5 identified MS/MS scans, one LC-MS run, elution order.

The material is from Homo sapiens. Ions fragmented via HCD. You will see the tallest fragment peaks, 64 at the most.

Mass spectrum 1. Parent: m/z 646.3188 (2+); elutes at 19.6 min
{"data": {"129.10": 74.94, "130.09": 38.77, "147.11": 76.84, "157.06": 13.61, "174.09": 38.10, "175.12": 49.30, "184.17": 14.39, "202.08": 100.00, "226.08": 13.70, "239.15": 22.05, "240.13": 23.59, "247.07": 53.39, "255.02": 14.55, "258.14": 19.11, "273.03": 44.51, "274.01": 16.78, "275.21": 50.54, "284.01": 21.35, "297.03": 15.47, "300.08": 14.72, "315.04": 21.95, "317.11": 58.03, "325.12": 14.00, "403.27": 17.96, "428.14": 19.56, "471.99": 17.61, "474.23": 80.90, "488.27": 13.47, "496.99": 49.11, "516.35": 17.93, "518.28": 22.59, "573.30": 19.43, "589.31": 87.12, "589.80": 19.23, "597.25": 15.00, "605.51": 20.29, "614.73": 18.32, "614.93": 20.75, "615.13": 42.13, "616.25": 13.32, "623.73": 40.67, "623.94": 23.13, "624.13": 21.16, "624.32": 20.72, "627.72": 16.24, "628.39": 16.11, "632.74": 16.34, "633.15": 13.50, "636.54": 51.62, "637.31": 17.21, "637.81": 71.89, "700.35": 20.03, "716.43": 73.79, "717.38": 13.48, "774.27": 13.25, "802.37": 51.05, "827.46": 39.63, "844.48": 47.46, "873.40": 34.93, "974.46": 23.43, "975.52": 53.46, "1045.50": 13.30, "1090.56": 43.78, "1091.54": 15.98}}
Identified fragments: 129.10 y1-H2O | 130.09 y1-NH3 | 147.11 y1 | 174.09 a2 | 202.08 b2 | 275.21 y2 | 300.08 b3-NH3 | 317.11 b3 | 403.27 y3 | 488.27 y8^2 | 516.35 y4 | 637.31 parent-H2O^2 | 637.81 parent-NH3^2 | 716.43 y6 | 827.46 y7-NH3 | 844.48 y7 | 975.52 y8 | 1090.56 y9
Best hit: NSDMQAELQKK, probability 0.99
Modified residues: none | Theoretical neutral mass: 1290.6238 Da

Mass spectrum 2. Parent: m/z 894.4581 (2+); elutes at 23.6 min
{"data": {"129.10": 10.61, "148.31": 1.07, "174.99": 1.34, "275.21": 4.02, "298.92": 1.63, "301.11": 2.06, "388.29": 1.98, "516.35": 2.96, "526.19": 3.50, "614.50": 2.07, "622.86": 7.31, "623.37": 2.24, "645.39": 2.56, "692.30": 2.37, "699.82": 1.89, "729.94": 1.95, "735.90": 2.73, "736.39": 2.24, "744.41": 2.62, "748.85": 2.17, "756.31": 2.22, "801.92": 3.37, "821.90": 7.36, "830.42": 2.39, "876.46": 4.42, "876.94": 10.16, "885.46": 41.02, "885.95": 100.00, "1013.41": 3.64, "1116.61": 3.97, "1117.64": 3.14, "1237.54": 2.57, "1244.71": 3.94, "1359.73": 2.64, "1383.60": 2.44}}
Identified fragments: 129.10 y1-H2O | 275.21 y2 | 301.11 b3 | 388.29 y3 | 516.35 y4 | 526.19 b5-H2O | 622.86 y10^2 | 645.39 y5 | 692.30 b12-NH3^2 | 735.90 y12-NH3^2 | 744.41 y12^2 | 748.85 b13-NH3^2 | 756.31 b7-NH3 | 801.92 y13^2 | 821.90 y14-NH3^2 | 830.42 y14^2 | 885.46 parent-H2O^2 | 885.95 parent-NH3^2 | 1013.41 b9-NH3 | 1116.61 y9 | 1244.71 y10 | 1359.73 y11 | 1383.60 b12-NH3
Best hit: QGDQDKTEQLEQLKK, probability 0.99
Modified residues: none | Theoretical neutral mass: 1786.9061 Da

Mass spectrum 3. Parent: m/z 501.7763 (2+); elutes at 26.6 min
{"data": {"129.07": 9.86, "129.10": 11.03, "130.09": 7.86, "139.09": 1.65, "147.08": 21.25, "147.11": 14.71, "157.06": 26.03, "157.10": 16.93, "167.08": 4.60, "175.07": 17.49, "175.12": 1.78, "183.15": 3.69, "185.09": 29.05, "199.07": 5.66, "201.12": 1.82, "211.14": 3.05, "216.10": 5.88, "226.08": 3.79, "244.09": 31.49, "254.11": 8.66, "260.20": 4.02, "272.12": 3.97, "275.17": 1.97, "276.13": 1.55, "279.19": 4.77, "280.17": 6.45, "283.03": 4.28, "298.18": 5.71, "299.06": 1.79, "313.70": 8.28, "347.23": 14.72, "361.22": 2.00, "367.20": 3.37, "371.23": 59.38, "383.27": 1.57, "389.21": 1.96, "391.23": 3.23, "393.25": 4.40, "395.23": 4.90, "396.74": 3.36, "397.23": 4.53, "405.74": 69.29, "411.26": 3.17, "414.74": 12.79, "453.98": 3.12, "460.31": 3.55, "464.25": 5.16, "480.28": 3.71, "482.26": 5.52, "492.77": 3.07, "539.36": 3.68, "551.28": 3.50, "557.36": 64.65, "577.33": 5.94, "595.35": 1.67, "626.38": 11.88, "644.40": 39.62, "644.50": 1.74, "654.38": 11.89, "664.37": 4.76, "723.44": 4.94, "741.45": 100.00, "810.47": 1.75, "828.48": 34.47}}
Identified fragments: 129.10 y1-H2O | 130.09 y1-NH3 | 147.08 a2 | 147.11 y1 | 157.06 b2-H2O | 157.10 SP-CO internal | 167.08 SP-H2O internal | 175.07 b2 | 183.15 PL-CO internal | 185.09 SP internal | 201.12 LS internal | 211.14 PL internal | 244.09 b3-H2O | 254.11 SSP-H2O internal | 260.20 y2 | 272.12 SSP internal | 279.19 y5^2 | 280.17 SPL-H2O internal | 298.18 SPL internal | 313.70 y6-H2O^2 | 347.23 y3 | 371.23 y7^2 | 395.23 PSPL internal | 405.74 y8-H2O^2 | 411.26 PLSI internal | 414.74 y8^2 | 460.31 y4 | 482.26 PSPLS internal | 492.77 parent-H2O^2 | 539.36 y5-H2O | 557.36 y5 | 595.35 PSPLSI internal | 626.38 y6-H2O | 644.40 y6 | 723.44 y7-H2O | 741.45 y7 | 810.47 y8-H2O | 828.48 y8
Best hit: SSSPSPLSIK, probability 0.99
Modified residues: none | Theoretical neutral mass: 1001.5393 Da

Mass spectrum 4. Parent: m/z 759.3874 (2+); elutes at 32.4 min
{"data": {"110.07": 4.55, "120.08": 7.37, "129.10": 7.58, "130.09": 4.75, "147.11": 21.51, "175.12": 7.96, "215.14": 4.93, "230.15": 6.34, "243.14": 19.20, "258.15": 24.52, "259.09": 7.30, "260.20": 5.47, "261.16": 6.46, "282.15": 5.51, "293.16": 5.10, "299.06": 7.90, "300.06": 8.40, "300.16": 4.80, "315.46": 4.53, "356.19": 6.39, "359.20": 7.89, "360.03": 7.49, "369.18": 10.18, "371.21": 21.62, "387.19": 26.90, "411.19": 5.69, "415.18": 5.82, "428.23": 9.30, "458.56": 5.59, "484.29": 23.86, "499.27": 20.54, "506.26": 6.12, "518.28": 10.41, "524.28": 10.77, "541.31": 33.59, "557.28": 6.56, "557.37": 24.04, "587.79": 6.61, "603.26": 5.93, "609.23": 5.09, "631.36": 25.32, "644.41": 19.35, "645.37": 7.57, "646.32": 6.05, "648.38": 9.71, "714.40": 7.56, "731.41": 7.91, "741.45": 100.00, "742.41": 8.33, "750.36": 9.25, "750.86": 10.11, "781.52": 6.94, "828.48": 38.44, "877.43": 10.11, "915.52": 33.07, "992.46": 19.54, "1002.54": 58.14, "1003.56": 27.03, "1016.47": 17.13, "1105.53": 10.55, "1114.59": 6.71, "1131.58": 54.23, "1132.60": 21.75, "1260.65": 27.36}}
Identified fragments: 129.10 y1-H2O | 130.09 y1-NH3 | 147.11 y1 | 215.14 IQ(deam)-CO internal | 230.15 a3 | 243.14 IQ(deam) internal | 258.15 b3 | 259.09 Q(deam)E internal | 260.20 y2 | 282.15 PSP internal | 359.20 a4 | 369.18 b4-H2O | 387.19 b4 | 557.37 y5 | 603.26 b6 | 644.41 y6 | 741.45 y7 | 750.86 parent-NH3^2 | 828.48 y8 | 915.52 y9 | 1002.54 y10 | 1131.58 y11 | 1260.65 y12
Best hit: SGIQ(deam)ESSSPSPLSIK, probability 0.99
Modified residues: deamidation on Q4 | Theoretical neutral mass: 1516.7621 Da

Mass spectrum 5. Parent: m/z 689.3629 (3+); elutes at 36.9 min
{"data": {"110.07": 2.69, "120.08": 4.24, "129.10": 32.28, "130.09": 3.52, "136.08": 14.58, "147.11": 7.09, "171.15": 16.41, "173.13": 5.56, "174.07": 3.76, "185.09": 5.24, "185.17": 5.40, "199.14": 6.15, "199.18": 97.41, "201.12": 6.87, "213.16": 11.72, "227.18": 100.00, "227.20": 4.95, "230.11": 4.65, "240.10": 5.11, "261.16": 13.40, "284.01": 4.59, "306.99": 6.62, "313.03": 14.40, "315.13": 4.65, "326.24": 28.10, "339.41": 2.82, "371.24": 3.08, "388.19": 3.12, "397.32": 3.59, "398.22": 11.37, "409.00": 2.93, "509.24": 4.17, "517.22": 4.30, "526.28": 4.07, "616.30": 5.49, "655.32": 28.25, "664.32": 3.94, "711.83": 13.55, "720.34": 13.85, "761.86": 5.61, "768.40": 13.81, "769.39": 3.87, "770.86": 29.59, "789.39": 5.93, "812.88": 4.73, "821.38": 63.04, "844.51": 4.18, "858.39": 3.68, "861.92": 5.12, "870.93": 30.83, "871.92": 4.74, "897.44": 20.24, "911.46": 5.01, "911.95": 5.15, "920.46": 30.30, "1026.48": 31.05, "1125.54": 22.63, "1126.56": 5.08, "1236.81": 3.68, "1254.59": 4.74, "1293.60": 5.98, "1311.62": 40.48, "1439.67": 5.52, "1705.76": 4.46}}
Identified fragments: 110.07 Imm-H | 129.10 y1-H2O | 130.09 y1-NH3 | 147.11 y1 | 171.15 VV-CO internal | 173.13 VT-CO internal | 185.17 LV-CO internal | 199.14 VV internal | 199.18 a2 | 201.12 VT internal | 213.16 LV internal | 227.18 b2 | 230.11 TQ internal | 261.16 y2 | 315.13 QGE internal | 326.24 b3 | 398.22 y3 | 509.24 y4-NH3 | 526.28 y4 | 655.32 y5 | 711.83 y12-NH3^2 | 720.34 y12^2 | 761.86 y13-H2O^2 | 768.40 y6 | 770.86 y13^2 | 812.88 y14-NH3^2 | 821.38 y14^2 | 861.92 y15-H2O^2 | 870.93 y15^2 | 897.44 y7 | 911.46 y16-H2O^2 | 911.95 y16-NH3^2 | 920.46 y16^2 | 1026.48 y8 | 1254.59 y10 | 1293.60 y11-H2O | 1311.62 y11 | 1439.67 y12
Best hit: ILVVTTQGEVEEIEQHNK, probability 0.99
Modified residues: none | Theoretical neutral mass: 2065.0691 Da